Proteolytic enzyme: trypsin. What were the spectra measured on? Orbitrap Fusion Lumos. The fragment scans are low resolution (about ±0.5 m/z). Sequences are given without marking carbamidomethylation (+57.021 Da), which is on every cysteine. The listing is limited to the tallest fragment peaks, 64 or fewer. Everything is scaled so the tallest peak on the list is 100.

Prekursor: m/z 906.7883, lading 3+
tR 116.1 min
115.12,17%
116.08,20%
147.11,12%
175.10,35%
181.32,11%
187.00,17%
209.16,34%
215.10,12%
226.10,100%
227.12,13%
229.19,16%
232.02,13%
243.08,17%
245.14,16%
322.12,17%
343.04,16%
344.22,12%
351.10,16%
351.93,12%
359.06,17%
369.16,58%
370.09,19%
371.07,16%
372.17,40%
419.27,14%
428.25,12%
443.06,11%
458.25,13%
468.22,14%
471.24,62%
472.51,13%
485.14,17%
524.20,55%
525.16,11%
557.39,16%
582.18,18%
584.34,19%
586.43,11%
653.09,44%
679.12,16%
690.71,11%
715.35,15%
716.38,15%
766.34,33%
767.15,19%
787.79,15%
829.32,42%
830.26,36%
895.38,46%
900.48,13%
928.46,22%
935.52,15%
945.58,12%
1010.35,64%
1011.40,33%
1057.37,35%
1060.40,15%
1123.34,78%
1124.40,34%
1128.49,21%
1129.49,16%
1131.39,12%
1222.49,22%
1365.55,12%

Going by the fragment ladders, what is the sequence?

The neutral mass calculated from the precursor m/z 906.7883 and charge 3+ is 2717.343 Da.

The y series is read from the C-terminus and starts from water plus a proton (19.018):
y1 175.10: +156.08 = R
y2 322.12: +147.02 = F
y4 524.20: +202.08 = perhaps A + M, or D + S, or T + T (order unknown)
y5 653.09: +128.89 = E
y6 766.34: +113.25 = L/I
y7 895.38: +129.04 = E
y8 1010.35: +114.97 = D
y9 1123.34: +112.99 = L/I
y10 1222.49: +99.15 = V
y 1365.55: +143.06 = unidentified residues
Remainder from the last y ion to MH+: 1352.80 = unidentified residues

b ladder from the N-terminus, baseline proton = 1.007:
b2 209.16: +208.15 = perhaps A + H (order unknown)
b3 372.17: +163.01 = Y
b4 471.24: +99.07 = V
b5 584.34: +113.10 = L/I
b6 715.35: +131.01 = M
b7 829.32: +113.97 = N
b8 928.46: +99.14 = V
b9 1057.37: +128.91 = E
b10 1128.49: +71.12 = A

Across the two ladders, b 1128.49 to the complement of y 1365.55: 225.32 = perhaps K/Q + P (order unknown)

Partial sequence: (208.15 Da)YVLMNVEA(225.32 Da)(143.06 Da)VLDELE(202.08 Da)FR. L is written for L/I.

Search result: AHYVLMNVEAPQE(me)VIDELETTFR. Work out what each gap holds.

208.15 = AH (calculated 208.096)
225.32 = PQ (calculated 225.111)
143.06 = E(me) (calculated 143.058)
202.08 = TT (calculated 202.095)
The peptide's calculated mass is 2717.337 Da.

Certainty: strong, 85%
Ions assigned:
ion	m/z
y1	175.10
y2	322.12
y4	524.20
y5	653.09
y6	766.34
y7	895.38
y8	1010.35
y9	1123.34
y10	1222.49
y11	1365.55
y16^2	945.58
b2	209.16
b3	372.17
b4	471.24
b5	584.34
b6	715.35
b7	829.32
b8	928.46
b9	1057.37
b10	1128.49
y4 13C	525.16
y6 13C	767.15
y8 13C	1011.40
y9 13C	1124.40
b10 13C	1129.49